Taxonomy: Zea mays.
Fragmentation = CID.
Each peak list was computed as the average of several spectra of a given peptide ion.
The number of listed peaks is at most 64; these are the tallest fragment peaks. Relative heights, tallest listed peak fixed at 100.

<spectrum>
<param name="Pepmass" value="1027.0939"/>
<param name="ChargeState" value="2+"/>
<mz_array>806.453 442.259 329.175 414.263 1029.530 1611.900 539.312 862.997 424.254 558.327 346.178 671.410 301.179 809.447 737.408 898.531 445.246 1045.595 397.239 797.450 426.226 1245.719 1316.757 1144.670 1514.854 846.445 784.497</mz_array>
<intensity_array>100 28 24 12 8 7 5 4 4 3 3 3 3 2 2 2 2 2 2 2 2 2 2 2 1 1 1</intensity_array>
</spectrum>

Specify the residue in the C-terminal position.
Arginine (R).

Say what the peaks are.
806.453 = y_15++, 442.259 = b_5+, 329.175 = b_4+, 414.263 = a_5+, 1611.900 = y_15+, 539.312 = b_6+, 862.997 = y_16++, 424.254 = b_5-H2O+, 558.327 = y_5+, 346.178 = y_3+, 671.410 = y_6+, 301.179 = a_4+, 737.408 = b_8+, 898.531 = y_8+, 445.246 = y_4+, 1045.595 = y_9+, 797.450 = y_15-H2O++, 1245.719 = y_11+, 1316.757 = y_12+, 1144.670 = y_10+, 1514.854 = y_14+, 784.497 = y_7+

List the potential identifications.
LSGAIPPTATVFNLLLVGNR (firm)